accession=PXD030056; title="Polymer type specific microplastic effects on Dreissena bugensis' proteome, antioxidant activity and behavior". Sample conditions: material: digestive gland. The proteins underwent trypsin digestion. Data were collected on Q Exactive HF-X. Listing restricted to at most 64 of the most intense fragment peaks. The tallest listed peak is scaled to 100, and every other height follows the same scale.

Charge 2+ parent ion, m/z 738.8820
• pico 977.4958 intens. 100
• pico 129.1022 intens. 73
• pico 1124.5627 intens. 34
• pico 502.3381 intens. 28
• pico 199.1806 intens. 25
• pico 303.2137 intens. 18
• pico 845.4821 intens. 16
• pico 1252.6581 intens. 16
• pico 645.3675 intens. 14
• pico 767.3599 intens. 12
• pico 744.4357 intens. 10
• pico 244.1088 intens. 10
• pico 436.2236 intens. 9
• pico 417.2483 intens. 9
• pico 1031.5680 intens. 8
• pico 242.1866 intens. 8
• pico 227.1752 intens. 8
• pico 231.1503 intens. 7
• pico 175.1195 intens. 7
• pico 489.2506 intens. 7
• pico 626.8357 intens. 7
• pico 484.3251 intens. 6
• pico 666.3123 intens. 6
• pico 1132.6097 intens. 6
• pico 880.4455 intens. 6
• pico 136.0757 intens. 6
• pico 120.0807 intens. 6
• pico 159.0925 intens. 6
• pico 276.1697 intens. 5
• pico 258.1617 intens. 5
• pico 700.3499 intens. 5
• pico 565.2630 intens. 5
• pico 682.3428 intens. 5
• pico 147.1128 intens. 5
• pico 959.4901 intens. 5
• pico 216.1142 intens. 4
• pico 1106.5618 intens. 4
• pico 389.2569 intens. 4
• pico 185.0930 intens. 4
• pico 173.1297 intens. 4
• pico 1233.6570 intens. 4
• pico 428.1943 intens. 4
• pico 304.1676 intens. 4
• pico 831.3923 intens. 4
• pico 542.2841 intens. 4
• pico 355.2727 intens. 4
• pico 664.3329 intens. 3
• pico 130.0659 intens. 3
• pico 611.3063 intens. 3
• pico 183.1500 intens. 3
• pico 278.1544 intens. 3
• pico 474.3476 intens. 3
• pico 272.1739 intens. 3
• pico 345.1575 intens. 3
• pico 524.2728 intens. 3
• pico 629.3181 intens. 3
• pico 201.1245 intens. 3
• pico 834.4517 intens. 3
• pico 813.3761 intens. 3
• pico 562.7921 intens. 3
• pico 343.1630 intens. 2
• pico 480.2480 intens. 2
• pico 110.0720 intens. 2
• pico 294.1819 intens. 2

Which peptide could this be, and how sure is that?
GWTTWTVGAVDKR (0.99)

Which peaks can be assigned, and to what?
y2 303.2137, y8 845.4821, y6 645.3675, y7 744.4357, b2 244.1088, y9 1031.5680, y1 175.1195, y10 1132.6097, imm W 159.0925, a2 216.1142, y11 1233.6570, b4-H2O 428.1943, b3 345.1575

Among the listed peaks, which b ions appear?
b2 and b3.